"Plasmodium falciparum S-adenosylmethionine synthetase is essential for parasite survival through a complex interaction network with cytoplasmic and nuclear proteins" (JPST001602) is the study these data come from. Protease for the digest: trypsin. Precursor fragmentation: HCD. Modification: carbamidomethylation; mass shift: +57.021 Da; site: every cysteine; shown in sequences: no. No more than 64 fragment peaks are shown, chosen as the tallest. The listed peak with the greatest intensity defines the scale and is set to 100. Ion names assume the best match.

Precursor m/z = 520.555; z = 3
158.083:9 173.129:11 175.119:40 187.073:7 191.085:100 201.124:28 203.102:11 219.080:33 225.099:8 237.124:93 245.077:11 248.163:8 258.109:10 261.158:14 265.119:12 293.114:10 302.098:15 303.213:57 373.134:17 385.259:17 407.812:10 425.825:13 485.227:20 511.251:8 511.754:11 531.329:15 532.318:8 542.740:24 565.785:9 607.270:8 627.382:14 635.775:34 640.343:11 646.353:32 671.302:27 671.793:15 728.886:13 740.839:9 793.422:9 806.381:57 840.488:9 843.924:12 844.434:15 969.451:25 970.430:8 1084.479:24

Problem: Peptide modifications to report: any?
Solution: No, none to report.

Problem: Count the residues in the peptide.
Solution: It has 13 residues.

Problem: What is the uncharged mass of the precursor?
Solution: 1558.643 Da [(m/z − 1.00728) × 3].

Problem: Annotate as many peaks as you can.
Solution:
- y1, 175.119
- y2, 303.213
- y4, 531.329
- y5, 646.353
- y6, 806.381
- y7, 969.451
- y7^2, 485.227
- y8, 1084.479
- y8^2, 542.740
- y9^2, 607.270
- y10^2, 635.775
- y11^2, 671.302
- b2, 219.080
- a2, 191.085
- GE internal, 187.073
- ED internal, 245.077
- AGE internal, 258.109
- GED internal, 302.098
- AGED internal, 373.134

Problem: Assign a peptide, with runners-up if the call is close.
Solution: SMAGEDYCDIDKR
Reliability: 0.99

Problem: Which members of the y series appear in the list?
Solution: y1, y2, y4, y5, y6, y7, y8, y9, y10 and y11.

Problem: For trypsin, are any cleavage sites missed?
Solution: Number missed: 1, directly after K12.

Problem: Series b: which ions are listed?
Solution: b2.